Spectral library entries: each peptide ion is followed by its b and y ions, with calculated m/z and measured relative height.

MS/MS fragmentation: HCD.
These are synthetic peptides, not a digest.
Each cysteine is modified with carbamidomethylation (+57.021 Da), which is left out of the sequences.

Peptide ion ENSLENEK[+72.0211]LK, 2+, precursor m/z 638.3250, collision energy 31
832.441;100 y6
703.398;76 y5
1032.557;53 y8
147.113;42 y1
244.093;28 b2
945.525;27 y7
589.356;22 y4
460.313;20 y3
331.125;20 b3
260.197;18 y2
444.209;17 b4
573.251;13 b5
473.266;6 y7^2
352.203;2 y5^2
508.730;1 b8^2
1146.600;1 y9
565.272;1 b9^2
816.337;1 b7

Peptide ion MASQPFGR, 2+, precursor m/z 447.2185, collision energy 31
476.262;100 y4
691.352;64 y6
203.085;39 b2
762.389;30 y7
175.119;21 y1
290.117;10 b3
232.140;10 y2
604.320;8 y5
238.634;4 y4^2
379.209;4 y3
346.180;3 y6^2
381.698;1 y7^2
302.664;1 y5^2
418.175;1 b4

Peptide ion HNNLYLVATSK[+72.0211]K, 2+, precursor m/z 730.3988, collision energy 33
252.109;100 b2
606.346;76 y5
147.113;71 y1
347.229;67 y2
642.299;56 b5
535.309;55 y4
705.414;52 y6
981.562;44 y8
755.383;43 b6
1322.731;43 y11
818.498;32 y7
1208.688;31 y10
479.236;30 b4
366.152;29 b3
925.489;24 b8

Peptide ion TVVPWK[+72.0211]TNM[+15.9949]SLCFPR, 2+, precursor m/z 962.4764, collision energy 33
272.172;100 y2
175.119;49 y1
201.123;26 b2
583.324;20 b5
397.245;14 b4
300.192;13 b3

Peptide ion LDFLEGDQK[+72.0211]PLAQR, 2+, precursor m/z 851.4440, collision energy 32
1084.575;100 y9
584.352;97 y5
175.119;83 y1
376.187;68 b3
1213.617;50 y10
229.118;31 b2
489.271;30 b4
374.215;23 y3
487.299;21 y4
784.468;20 y6
912.526;20 y7
608.298;18 b10^2
1027.553;14 y8
1326.701;12 y11
790.362;10 b7
303.178;9 y2
675.335;6 b6
542.791;3 y9^2
607.312;3 y10^2
664.840;3 b11^2
663.854;2 y11^2

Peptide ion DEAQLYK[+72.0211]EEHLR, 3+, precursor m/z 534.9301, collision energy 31
175.119;100 y1
245.077;84 b2
580.309;46 y8^2
683.347;42 y5
425.262;35 y3
442.235;35 y6^2
1046.526;35 y7
679.857;34 y10^2
883.463;26 y6
523.767;25 y7^2
288.203;21 y2
1159.611;15 y8
554.305;13 y4
644.338;12 y9^2
744.378;10 y11^2
920.436;10 b7
444.173;3 b4
342.177;2 y5^2